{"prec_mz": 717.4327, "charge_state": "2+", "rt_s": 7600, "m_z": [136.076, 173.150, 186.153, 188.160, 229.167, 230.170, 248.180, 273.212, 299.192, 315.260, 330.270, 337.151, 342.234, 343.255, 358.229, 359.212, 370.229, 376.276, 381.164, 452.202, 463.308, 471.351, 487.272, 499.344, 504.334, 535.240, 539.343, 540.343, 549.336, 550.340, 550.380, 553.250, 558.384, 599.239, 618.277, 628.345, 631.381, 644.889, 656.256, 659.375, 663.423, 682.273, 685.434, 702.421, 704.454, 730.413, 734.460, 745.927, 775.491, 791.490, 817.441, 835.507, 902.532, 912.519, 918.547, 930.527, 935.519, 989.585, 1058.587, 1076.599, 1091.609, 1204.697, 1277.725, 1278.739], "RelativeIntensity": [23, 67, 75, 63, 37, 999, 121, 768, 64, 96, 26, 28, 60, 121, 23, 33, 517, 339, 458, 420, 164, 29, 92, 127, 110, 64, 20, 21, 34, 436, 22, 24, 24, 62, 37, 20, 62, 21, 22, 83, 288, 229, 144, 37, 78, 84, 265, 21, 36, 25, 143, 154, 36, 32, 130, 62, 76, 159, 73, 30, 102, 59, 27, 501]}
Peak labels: y1+ +K(+229.16) 376.276 | y2+ +Q 504.334 | y4+ +SI 704.454 | y5+ +A 775.491 | y6+ +C(+57.02) 935.519 | y7+ +R 1091.609 | b1+ +(+229.16)-L 343.255 | b2+ +R 499.344 | b3+ +C(+57.02) 659.375 | b4+ +A 730.413 | b5+ +S 817.441 | b6+ +I 930.527 | b7+ +Q 1058.587 | b6-H2O+ 912.519 | a1+ 315.260 | a2+ 471.351 | a3+ 631.381 | a4+ 702.421 | whole tag 230.170
Proposed peptide: (+229.16)-LRC(+57.02)ASIQK(+229.16)
Match confidence: strong
Mods: a TMT 6/10/11-plex tag on the N-terminus, carbamidomethylation on C3 and a TMT 6/10/11-plex tag on K8 | Mass error: -5.7 ppm | Explained intensity: 31% | From protein: Albumin (ALB, P02769) | Protein's organism: Bos taurus | Precursor neutral mass: 1432.851 Da

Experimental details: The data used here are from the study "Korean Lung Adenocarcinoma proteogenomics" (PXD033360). The specimen is from Homo sapiens. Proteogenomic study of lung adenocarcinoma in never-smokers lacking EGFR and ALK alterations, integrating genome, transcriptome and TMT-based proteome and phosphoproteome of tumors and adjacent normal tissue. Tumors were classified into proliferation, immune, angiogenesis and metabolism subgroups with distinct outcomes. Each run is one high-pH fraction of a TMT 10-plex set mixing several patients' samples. Conditions of this sample: material: lung tissue; clinical group: never-smoker lung adenocarcinoma without EGFR or ALK alteration; extract: tryptic peptides, high-pH reversed-phase fraction, global proteome; fraction: 17. The peptides result from digestion with trypsin. The instrument was Q Exactive, and the fragmentation method was HCD.